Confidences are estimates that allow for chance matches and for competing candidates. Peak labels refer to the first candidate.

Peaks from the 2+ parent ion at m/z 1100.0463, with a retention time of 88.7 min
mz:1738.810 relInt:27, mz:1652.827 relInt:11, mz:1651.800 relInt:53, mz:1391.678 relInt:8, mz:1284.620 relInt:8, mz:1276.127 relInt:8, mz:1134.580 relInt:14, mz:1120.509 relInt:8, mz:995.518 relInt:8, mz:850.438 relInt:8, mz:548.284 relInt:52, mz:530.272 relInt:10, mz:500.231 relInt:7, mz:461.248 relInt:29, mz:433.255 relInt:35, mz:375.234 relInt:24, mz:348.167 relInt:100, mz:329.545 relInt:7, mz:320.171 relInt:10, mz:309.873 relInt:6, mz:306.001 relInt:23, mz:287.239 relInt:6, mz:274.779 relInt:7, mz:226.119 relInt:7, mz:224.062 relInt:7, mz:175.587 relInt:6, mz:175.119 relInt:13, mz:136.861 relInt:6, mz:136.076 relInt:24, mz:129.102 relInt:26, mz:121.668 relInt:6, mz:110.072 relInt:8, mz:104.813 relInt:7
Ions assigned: 348.17: b_3+, 1651.80: y_14+, 548.28: b_5+, 433.26: a_4+, 461.25: b_4+, 1738.81: y_15+, 375.23: y_3+, 136.08: immonium Y, 1134.58: y_10+, 175.12: y_1+, 320.17: a_3+, 530.27: b_5-H2O+, 110.07: immonium H, 850.44: y_7+, 1391.68: y_12+
Proposed peptide: (-17.03)-QVHISPYEQGNIFNVDSLR
How sure: fairly high, 90%
Molecular formula: C98H147N27O31; Calculated mass: 2198.0756 Da; Precursor error: +1.1 ppm; Share of listed intensity explained: 72%; From protein: SsrA-binding protein (smpB, Q184Z6); Measured neutral mass: 2198.078 Da; Order not shown by the fragments: Q1-H3, P6-Y7, E8-Q9, G10-I12, F13-D16, S17-L18

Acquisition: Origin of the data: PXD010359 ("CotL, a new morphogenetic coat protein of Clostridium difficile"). Sample species: Clostridioides difficile 630. The sample: strain: 630; material: spores; extract: total spore proteins, urea 8 M. Cleavage enzyme: trypsin. The spectra come from Q Exactive HF, and fragmentation was by HCD.